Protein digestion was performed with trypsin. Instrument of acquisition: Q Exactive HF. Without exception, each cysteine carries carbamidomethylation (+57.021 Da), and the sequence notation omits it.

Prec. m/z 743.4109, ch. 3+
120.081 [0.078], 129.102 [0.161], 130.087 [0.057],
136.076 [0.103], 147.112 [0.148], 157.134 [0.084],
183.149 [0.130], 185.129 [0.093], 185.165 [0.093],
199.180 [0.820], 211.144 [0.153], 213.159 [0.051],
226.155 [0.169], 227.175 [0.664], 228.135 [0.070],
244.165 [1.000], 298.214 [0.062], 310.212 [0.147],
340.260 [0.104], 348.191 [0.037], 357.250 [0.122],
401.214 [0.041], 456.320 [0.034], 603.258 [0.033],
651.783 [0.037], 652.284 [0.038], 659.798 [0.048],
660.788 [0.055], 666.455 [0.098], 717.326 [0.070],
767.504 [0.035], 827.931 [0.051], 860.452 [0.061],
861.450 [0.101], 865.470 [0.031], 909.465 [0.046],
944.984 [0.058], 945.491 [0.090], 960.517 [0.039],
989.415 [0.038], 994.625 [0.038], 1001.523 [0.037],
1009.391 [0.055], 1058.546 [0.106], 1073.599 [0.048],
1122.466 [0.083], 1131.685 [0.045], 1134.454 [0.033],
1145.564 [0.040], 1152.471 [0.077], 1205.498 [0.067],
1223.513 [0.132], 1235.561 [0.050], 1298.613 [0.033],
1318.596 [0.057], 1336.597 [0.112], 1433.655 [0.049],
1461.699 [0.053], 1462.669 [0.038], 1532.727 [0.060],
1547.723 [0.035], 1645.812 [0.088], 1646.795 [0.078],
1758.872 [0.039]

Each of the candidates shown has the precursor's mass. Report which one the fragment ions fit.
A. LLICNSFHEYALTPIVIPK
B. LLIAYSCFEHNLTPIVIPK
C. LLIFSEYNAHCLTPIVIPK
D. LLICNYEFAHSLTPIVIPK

It is B, LLIAYSCFEHNLTPIVIPK. Tally of matched b and y ions: 11 for A, 15 for B, 12 for C and 11 for D.

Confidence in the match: 99%
Identified fragments: {"y1 +K": 147.112, "y2 +P": 244.165, "y3 +I": 357.250, "y4 +V": 456.320, "y6 +PI": 666.455, "y7 +T": 767.504, "y9 +NL": 994.625, "y10 +H": 1131.685, "y14^2": 827.931, "y15^2 +Y": 909.465, "y16^2 +A": 944.984, "y17^2 +I": 1001.523, "b2 +LL": 227.175, "b3 +I": 340.260, "b12": 1461.699, "y1-18": 129.102, "y1-17": 130.087, "y2-18": 226.155, "a2": 199.180, "int IA-28": 157.134, "int PI-28": 183.149, "int IA": 185.129, "int IV-28": 185.165, "int PI": 211.144, "int IV": 213.159, "int NL": 228.135, "int LIA": 298.214, "int PIV": 310.212, "int IAY": 348.191, "imm. F": 120.081, "imm. Y": 136.076, "y16^2 iso1": 945.491}